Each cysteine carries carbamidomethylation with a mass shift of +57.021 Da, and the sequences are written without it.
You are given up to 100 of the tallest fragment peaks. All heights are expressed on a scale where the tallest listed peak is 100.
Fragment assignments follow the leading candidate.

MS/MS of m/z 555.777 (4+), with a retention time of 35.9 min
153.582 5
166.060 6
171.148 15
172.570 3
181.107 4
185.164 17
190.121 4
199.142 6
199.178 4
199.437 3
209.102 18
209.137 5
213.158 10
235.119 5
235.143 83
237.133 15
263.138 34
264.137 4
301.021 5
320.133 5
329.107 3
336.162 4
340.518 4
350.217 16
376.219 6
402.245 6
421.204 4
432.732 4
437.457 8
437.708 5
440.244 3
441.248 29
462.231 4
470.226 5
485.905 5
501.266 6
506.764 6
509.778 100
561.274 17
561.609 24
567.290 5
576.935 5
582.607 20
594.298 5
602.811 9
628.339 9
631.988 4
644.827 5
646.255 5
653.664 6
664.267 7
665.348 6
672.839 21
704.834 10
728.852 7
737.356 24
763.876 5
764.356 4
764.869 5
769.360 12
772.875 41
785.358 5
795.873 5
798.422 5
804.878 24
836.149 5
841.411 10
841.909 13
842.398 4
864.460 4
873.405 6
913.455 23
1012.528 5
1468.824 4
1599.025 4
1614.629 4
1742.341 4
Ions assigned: 402.245 -> y4, 628.339 -> y6, 441.248 -> y8^2+, 509.778 -> y9^2+, 567.290 -> y10^2+, 602.811 -> y11^2+, 704.834 -> y13^2+, 470.226 -> y13^3+, 769.360 -> y14^2+, 804.878 -> y15^2+, 873.405 -> y16^2+, 582.607 -> y16^3+, 263.138 -> b2, 376.219 -> b3, 864.460 -> y8-NH3, 432.732 -> y8-NH3^2+, 501.266 -> y9-NH3^2+, 594.298 -> y11-NH3^2+, 672.839 -> y13-CH4SO^2+, 737.356 -> y14-CH4SO^2+, 772.875 -> y15-CH4SO^2+, 795.873 -> y15-H2O^2+, 841.411 -> y16-CH4SO^2+, 235.143 -> a2, 181.107 -> internal HA-CO, 185.164 -> internal VI-CO, 209.102 -> internal HA, 209.137 -> internal VH-CO, 213.158 -> internal VI, 235.119 -> internal HP, 237.133 -> internal VH, 350.217 -> internal IVH, 841.909 -> y16-CH4SO^2+ isotope
Assignment: YVIVHAEGM(+15.99)ADHPRPELGGR
Match probability: 99%
Also possible: none found
Elemental formula: C96H150N30O29S
Explained intensity: 68%
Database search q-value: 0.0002
Organism: Nitrospira moscoviensis
Precursor neutral mass: 2219.079 Da
Order not shown by the fragments: Y1-V2, G8-M9, P13-R14, P15-E16, L17-R20

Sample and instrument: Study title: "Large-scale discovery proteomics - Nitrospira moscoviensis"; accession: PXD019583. Material from Nitrospira moscoviensis was analysed. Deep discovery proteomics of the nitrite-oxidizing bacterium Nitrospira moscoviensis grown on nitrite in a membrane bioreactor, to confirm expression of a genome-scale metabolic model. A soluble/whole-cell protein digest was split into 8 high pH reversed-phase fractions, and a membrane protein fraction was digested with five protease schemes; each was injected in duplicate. Recorded for this sample: run type: fraction series; strain: M-1; genome: NZ_CP011801.1; material: cells; medium: NOB mineral salts medium with nitrite; setting: membrane bioreactor, steady state; extract: soluble protein fraction, high pH reversed-phase fractionated; fraction: high pH fraction 5. The peptides come from proteins digested with trypsin. Which instrument? Q Exactive.